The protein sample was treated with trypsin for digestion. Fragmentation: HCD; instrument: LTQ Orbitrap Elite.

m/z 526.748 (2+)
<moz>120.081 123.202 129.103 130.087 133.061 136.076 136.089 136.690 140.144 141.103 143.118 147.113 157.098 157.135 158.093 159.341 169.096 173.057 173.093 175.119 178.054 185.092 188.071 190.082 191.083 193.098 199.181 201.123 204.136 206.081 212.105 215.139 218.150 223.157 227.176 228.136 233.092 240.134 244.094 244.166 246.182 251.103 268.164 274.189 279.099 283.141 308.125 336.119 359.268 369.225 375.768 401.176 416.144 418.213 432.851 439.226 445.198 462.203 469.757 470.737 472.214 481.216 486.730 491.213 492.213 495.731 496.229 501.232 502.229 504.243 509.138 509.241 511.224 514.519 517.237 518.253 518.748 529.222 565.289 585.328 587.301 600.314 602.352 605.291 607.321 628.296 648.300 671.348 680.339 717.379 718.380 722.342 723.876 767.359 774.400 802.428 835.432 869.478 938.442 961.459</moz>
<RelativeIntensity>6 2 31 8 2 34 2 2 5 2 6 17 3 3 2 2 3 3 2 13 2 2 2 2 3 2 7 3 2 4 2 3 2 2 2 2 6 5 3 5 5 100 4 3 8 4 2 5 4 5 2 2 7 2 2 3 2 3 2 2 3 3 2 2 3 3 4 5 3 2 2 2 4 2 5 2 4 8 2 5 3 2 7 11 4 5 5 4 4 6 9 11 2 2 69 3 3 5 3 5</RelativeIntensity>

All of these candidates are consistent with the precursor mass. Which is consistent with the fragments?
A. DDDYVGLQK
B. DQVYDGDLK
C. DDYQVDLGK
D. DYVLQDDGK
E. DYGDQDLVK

Chosen: E (DYGDQDLVK). Per candidate, the matched b and y ions number 1 for A, 2 for B, 2 for C, 4 for D and 8 for E.

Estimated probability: 0.99
Peak assignments: 129.103 y1-H2O+, 130.087 y1-NH3+, 136.076 immonium Y, 147.113 y1+, 173.057 int(GD), 244.094 int(DQ), 246.182 y2+, 251.103 a2+, 279.099 b2+, 308.125 a3+, 336.119 b3+, 359.268 y3+, 416.144 int(GDQD), 585.328 y5-NH3+, 602.352 y5+, 717.379 y6+, 774.400 y7+